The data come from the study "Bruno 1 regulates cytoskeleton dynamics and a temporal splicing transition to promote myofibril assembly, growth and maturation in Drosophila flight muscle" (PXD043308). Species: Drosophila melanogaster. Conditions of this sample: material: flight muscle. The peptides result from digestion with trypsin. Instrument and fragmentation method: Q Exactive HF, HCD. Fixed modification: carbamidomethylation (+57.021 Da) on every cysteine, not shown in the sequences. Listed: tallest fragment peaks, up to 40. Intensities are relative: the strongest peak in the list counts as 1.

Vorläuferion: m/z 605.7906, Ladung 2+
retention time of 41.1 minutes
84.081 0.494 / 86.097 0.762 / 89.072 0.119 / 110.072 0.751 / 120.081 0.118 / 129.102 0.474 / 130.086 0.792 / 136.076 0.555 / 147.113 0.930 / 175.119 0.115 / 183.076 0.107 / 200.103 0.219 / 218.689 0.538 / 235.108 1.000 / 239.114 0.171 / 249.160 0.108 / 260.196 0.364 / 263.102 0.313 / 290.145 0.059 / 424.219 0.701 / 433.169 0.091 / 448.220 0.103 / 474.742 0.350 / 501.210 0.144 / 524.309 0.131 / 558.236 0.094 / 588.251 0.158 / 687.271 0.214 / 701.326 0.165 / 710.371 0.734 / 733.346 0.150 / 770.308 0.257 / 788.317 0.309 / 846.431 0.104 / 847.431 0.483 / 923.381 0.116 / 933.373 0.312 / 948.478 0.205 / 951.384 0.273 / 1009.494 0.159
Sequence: DFTHGETYIK
How sure: very strong, 99%
Next best: none in contention
PTMs: none
Chemical formula: C55H79N13O18
Theoretical neutral mass: 1209.5666 Da
Precursor error: +0.0 ppm
Explained intensity: 83%
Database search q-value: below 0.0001
Protein match: GEO07594p1 (mRpS17, Q9W199)
Protein positions: 134-143
Organism: Drosophila melanogaster
Neutral mass: 1209.567 Da
Residues the ladder does not order: D1-F2
Ion assignments: y1 +K at 147.11, y2 +I at 260.20, y4 +TY at 524.31, y6 +GE at 710.37, y7 +H at 847.43, y7 2+ at 424.22, y8 +T at 948.48, y8 2+ at 474.74, b2 +DF at 263.10, b4 +TH at 501.21, b5 +G at 558.24, b6 +E at 687.27, b7 +T at 788.32, b8 +Y at 951.38, y1-H2O at 129.10, y1-NH3 at 130.09, b7-H2O at 770.31, b8-H2O at 933.37, a2 at 235.11, TH internal at 239.11, Imm-K-NH3 at 84.08, Imm-L/I at 86.10, Imm-H at 110.07, Imm-F at 120.08, Imm-Y at 136.08